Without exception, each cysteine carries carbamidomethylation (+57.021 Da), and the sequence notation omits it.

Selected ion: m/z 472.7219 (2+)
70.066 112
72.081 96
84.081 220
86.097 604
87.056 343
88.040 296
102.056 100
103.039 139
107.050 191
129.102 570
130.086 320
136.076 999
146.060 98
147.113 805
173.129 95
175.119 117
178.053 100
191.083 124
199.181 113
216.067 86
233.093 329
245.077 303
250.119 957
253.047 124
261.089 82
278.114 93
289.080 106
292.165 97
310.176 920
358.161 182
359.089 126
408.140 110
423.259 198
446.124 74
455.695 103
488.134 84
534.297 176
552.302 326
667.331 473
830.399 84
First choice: NYDEIYK (prob. 99%)
Molecular formula: C43H61N9O15
Species: Saccharomyces cerevisiae
Residues the ladder does not order: none
Fragment matches: 147.113 y1 | 310.176 y2 | 423.259 y3 | 552.302 y4 | 667.331 y5 | 830.399 y6 | 278.114 b2 | 129.102 y1-H2O | 130.086 y1-NH3 | 292.165 y2-H2O | 534.297 y4-H2O | 261.089 b2-NH3 | 87.056 a1 | 250.119 a2 | 245.077 int. DE | 358.161 int. DEI | 408.140 int. YDE | 84.081 Imm-K-NH3 | 86.097 Imm-L/I | 88.040 Imm-D | 102.056 Imm-E | 136.076 Imm-Y

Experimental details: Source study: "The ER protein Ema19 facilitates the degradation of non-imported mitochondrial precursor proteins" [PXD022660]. Organisms in this study: Chlamydomonas reinhardtii and Saccharomyces cerevisiae. Conditions of this sample: material: cell lysate; medium: full medium with 2% glucose; extract: GFP-Trap co-immunoprecipitation, on-bead tryptic digest. Enzyme: trypsin. Note that the instrument was Q Exactive HF. Peaks come from MaxQuant's processed lists, in which most multiply charged fragments are given as 1+.